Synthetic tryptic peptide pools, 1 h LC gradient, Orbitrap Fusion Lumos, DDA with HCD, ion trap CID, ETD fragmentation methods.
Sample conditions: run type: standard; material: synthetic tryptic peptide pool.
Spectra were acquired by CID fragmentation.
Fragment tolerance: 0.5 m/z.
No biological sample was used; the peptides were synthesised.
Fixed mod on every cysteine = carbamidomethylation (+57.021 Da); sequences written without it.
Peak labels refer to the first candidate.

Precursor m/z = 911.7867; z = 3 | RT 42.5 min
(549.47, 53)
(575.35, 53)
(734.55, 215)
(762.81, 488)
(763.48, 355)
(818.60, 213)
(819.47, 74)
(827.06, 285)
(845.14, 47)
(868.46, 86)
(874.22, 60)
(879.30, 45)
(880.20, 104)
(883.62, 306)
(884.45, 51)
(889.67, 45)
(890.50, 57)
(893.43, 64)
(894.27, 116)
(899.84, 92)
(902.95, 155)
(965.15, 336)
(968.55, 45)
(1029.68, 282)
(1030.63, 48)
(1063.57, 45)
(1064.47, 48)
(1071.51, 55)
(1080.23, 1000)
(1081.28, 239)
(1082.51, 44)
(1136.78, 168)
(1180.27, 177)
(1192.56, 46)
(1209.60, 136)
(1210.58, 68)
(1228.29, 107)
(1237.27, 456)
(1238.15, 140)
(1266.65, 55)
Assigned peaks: 549.47 y10 2+, 575.35 b5, 734.55 y13 2+, 762.81 y14 2+ or b13 2+, 827.06 y15 2+, 883.62 y16 2+, 965.15 y17 2+, 1029.68 y18 2+, 1063.57 b9-H2O, 1064.47 b9-NH3, 1080.23 y19 2+, 1136.78 y20 2+, 1180.27 y21 2+, 1209.60 b10, 1237.27 y22 2+, 1266.65 b11
Potential peptides: {"IFNSLTEYIQGPCIGNQQSLAHSR": "99%"}
Share of listed intensity explained: 64%
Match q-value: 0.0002
Specificity: one end was not made by the enzyme
Order not shown by the fragments: I1-F2, P12-I14, G15-R24